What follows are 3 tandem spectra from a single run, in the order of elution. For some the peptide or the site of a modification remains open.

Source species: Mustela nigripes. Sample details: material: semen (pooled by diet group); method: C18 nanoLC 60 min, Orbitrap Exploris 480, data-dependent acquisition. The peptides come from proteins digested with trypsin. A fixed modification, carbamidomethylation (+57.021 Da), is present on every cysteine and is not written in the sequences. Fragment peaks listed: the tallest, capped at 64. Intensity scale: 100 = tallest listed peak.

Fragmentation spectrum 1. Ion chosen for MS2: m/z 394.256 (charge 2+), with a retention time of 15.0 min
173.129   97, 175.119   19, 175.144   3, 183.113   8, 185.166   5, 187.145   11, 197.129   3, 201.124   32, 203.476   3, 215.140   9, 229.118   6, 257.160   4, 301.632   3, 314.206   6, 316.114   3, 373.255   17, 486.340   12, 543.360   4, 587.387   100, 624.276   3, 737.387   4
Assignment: TVTIVVR
Estimated probability: 75%
Observed mass: 786.497 Da
Ion assignments: a2 = 173.129; y1 = 175.119; b2-H2O = 183.113; TI-CO internal = 187.145; TI-H2O internal = 197.129; b2 = 201.124; TI internal = 215.140; y2-NH3 = 257.160; VTI internal = 314.206; y3 = 373.255; y4 = 486.340; y5 = 587.387

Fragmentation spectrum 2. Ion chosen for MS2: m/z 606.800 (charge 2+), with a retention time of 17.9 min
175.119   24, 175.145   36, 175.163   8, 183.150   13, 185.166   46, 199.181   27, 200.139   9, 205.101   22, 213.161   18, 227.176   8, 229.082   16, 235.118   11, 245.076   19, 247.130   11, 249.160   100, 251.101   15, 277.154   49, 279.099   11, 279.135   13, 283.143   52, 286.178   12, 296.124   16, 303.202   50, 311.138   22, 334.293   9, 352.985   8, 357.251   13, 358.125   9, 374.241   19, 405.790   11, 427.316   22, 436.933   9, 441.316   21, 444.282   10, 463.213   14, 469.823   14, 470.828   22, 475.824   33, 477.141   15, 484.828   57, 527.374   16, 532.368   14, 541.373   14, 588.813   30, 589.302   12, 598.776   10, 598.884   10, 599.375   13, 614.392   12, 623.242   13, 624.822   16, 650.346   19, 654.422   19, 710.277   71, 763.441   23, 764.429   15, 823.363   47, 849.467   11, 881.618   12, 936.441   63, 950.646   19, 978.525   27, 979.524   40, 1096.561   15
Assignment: YIIISCNDSK
Estimated probability: 95%
Intensity explained: 26% | Observed mass: 1211.585 Da
Ion assignments: a2 = 249.160; b2 = 277.154; y4 = 463.213; SCND internal = 477.141; y5 = 623.242; y6 = 710.277; y7 = 823.363; y8 = 936.441

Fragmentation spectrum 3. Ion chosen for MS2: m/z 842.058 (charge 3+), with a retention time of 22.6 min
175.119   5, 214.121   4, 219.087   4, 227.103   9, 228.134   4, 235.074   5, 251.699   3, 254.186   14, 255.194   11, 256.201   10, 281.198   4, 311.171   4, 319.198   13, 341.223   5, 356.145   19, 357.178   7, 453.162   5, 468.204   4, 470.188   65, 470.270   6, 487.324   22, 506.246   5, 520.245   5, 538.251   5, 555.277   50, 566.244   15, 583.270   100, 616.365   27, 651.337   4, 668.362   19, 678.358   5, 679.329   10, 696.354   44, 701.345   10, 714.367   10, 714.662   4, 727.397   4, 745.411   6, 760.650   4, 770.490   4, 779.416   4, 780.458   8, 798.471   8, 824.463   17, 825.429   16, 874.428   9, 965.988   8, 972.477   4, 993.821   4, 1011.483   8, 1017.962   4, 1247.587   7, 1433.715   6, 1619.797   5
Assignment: unknown
Observed mass: 2523.152 Da